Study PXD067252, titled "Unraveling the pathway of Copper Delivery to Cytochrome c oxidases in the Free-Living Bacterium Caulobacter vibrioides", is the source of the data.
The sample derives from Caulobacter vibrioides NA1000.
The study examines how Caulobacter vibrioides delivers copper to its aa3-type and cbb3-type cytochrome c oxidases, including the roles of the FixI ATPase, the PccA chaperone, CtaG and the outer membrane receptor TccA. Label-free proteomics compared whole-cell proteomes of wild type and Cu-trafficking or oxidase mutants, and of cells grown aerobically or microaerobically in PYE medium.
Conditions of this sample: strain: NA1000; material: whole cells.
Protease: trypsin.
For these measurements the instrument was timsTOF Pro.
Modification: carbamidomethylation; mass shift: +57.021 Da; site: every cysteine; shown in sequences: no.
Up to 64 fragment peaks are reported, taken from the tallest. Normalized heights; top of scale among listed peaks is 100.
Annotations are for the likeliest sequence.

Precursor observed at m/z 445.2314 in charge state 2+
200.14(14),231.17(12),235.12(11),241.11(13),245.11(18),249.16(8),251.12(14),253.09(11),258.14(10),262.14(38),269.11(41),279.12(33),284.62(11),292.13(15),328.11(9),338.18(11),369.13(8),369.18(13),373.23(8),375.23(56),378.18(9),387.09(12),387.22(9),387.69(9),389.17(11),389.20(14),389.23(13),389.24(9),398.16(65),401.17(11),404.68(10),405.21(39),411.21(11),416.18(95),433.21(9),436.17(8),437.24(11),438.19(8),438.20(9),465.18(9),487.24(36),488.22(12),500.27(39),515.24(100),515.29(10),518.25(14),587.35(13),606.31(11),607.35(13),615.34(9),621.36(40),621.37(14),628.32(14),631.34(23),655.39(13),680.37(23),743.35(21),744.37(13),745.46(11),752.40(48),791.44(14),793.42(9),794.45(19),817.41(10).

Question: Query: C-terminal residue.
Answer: Lysine, K.

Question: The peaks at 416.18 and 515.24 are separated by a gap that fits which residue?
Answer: Observed difference: 99.06. Matching residue: valine (V). Residue mass: 99.07.

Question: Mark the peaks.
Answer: 241.11 (a(2)), 245.11 (y(2)-NH3), 251.12 (int. MF-CO), 262.14 (y(2)), 269.11 (b(2)), 279.12 (int. MF), 375.23 (y(3)), 398.16 (b(3)-H2O), 416.18 (b(3)), 487.24 (a(4)), 515.24 (b(4)), 621.36 (y(5)), 628.32 (b(5)), 743.35 (b(6)), 752.40 (y(6))

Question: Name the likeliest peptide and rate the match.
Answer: HMFVIDK
Est. probability: 98%

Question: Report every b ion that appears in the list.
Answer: b2, b3, b4, b5 and b6.

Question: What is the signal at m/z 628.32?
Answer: Ion b(5) is the peak at m/z 628.32: the first 5 residues (HMFVI), charge 1+.